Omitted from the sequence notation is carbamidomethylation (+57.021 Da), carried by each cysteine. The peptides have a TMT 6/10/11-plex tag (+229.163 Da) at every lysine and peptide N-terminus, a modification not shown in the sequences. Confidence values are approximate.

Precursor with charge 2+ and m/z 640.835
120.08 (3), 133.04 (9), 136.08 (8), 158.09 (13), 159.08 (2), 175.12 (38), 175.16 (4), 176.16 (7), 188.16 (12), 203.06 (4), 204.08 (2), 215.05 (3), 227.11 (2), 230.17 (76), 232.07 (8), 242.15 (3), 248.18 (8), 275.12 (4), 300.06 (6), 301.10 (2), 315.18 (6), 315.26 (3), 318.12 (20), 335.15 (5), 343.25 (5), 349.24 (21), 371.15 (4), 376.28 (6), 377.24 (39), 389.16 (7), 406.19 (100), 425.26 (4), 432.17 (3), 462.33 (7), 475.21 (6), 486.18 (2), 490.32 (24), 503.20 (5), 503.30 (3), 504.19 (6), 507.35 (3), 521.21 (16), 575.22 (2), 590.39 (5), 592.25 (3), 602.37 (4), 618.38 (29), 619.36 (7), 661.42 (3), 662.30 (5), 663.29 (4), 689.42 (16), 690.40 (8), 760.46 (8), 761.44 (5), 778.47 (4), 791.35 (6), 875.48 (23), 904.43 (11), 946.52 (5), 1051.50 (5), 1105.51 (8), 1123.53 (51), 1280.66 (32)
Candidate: FLQAAN[+0.9840]ACR - confident
Modified residues: deamidation on N6; Chemical formula: C52[13C]4H90N15[15N]O16S; Calculated monoisotopic mass: 1279.6546 Da; Matched intensity: 73%; Observed mass: 1279.655 Da; Order not shown by the fragments: none
Fragment annotation: imm. F 120.08, imm. C(cam) 133.04, y1-17 158.09, y1 175.12, internal AC-28 204.08, tag ion 230.17, internal AC 232.07, internal LQ 242.15, y2-17 318.12, y2 335.15, a1 349.24, b1 377.24, y3-17 389.16, y3 406.19, a2 462.33, b2 490.32, y4-18 503.20, y4-17 504.19, y4 521.21, y5-17 575.22, a3 590.39, y5 592.25, b3 618.38, a4 661.42, y6 663.29, b4 689.42, b5 760.46, y7 791.35, b6 875.48, y8 904.43, b7 946.52, p 1280.66

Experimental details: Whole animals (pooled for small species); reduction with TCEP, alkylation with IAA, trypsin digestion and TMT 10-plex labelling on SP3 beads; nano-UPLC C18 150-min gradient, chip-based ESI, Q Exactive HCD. Sample conditions: organism: Eulimnogammarus verrucosus; material: whole body; mixed conditions: heat shock (24.6 °C, 24 h), control 6 °C before and after exposition, pooled reference. Digestion: trypsin. The measurements were made on Q Exactive. Fragment peaks have been charge-reduced to 1+ wherever their charge could be determined.